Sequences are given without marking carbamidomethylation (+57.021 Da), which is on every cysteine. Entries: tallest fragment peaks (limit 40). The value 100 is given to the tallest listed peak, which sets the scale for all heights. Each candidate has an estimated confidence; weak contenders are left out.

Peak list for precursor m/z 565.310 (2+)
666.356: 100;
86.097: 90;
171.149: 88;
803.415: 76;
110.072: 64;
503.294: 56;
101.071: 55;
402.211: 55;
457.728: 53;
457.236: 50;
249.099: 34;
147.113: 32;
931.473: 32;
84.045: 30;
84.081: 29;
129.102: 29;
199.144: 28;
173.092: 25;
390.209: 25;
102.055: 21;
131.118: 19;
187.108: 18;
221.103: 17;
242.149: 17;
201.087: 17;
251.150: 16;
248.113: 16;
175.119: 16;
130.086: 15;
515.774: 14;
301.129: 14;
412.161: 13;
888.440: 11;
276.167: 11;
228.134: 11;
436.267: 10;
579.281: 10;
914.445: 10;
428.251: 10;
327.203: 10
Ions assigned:
y5	666.356
imm L/I	86.097
a2	171.149
y6	803.415
imm H	110.072
y4	503.294
imm Q	101.071
y6²⁺	402.211
y7-NH3²⁺	457.728
y7-H2O²⁺	457.236
y7	931.473
imm Q-NH3	84.045
b2	199.144
y3	390.209
y1	175.119
y8²⁺	515.774
int HY	301.129
y2	276.167
int VQ	228.134
y7-NH3	914.445
b3	327.203
Likeliest peptide: VVQHYLNTR 0.99
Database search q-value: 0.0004 | From protein: Cystatin LXN-type domain-containing protein (A0A671VXW4) | Organism: Sparus aurata | Observed mass: 1128.605 Da | Order not shown by the fragments: none

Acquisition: The sample was obtained from Sparus aurata. The sample: material: liver; trial: net handling; time: 45 days. The proteins had been digested by trypsin. Note that the instrument was Q Exactive.